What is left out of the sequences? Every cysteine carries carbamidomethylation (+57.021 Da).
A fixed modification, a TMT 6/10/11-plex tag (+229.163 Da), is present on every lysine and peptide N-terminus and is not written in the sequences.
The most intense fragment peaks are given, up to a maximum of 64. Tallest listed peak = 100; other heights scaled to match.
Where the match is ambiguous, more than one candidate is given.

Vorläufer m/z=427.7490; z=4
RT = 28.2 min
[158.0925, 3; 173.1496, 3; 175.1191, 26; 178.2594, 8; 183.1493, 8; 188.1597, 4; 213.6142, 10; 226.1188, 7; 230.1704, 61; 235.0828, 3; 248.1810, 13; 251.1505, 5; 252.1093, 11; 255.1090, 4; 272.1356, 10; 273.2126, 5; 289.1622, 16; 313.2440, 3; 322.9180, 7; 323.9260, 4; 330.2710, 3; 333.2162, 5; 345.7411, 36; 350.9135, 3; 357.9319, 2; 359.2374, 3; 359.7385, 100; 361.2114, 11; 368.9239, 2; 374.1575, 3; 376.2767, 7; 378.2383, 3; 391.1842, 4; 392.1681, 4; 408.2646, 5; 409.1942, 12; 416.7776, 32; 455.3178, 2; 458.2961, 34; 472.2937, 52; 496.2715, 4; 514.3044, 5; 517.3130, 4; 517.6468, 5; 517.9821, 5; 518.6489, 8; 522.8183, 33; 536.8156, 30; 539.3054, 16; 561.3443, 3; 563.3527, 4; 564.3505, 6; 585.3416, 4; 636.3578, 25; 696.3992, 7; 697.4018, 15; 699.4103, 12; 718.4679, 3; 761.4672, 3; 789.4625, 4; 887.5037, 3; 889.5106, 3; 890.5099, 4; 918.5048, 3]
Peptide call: MKPQEPIHNR
Assignment confidence: 99%
Calculated mass: 1706.9656 Da
Share of listed intensity explained: 56%
Bonds covered: 9 of 9
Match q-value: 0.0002
Annotated peaks:
[158.0925, 3 [y1-NH3]; 173.1496, 3 [n/a]; 175.1191, 26 [y1]; 178.2594, 8 [n/a]; 183.1493, 8 [n/a]; 188.1597, 4 [n/a]; 213.6142, 10 [y3(2+)]; 226.1188, 7 [internal PQ]; 230.1704, 61 [tag ion]; 235.0828, 3 [n/a]; 248.1810, 13 [n/a]; 251.1505, 5 [internal IH]; 252.1093, 11 [internal HN]; 255.1090, 4 [n/a]; 272.1356, 10 [y2-NH3]; 273.2126, 5 [n/a]; 289.1622, 16 [y2]; 313.2440, 3 [n/a]; 322.9180, 7 [n/a]; 323.9260, 4 [n/a]; 330.2710, 3 [n/a]; 333.2162, 5 [a1]; 345.7411, 36 [n/a]; 350.9135, 3 [n/a]; 357.9319, 2 [n/a]; 359.2374, 3 [n/a]; 359.7385, 100 [b2(2+)]; 361.2114, 11 [b1]; 368.9239, 2 [n/a]; 374.1575, 3 [n/a]; 376.2767, 7 [n/a]; 378.2383, 3 [n/a]; 391.1842, 4 [n/a]; 392.1681, 4 [n/a]; 408.2646, 5 [b3(2+)]; 409.1942, 12 [y3-NH3]; 416.7776, 32 [n/a]; 455.3178, 2 [internal KP]; 458.2961, 34 [n/a]; 472.2937, 52 [b4(2+)]; 496.2715, 4 [n/a]; 514.3044, 5 [n/a]; 517.3130, 4 [n/a]; 517.6468, 5 [n/a]; 517.9821, 5 [n/a]; 518.6489, 8 [n/a]; 522.8183, 33 [n/a]; 536.8156, 30 [b5(2+)]; 539.3054, 16 [y4]; 561.3443, 3 [n/a]; 563.3527, 4 [n/a]; 564.3505, 6 [n/a]; 585.3416, 4 [b6(2+)]; 636.3578, 25 [y5]; 696.3992, 7 [n/a]; 697.4018, 15 [n/a]; 699.4103, 12 [n/a]; 718.4679, 3 [b2]; 761.4672, 3 [n/a]; 789.4625, 4 [n/a]; 887.5037, 3 [n/a]; 889.5106, 3 [n/a]; 890.5099, 4 [n/a]; 918.5048, 3 [n/a]]

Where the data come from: Species of origin: Cricetulus griseus. Proteins were proteolysed with trypsin. The fragmentation method was HCD, and the measurements were made on Orbitrap Fusion Lumos.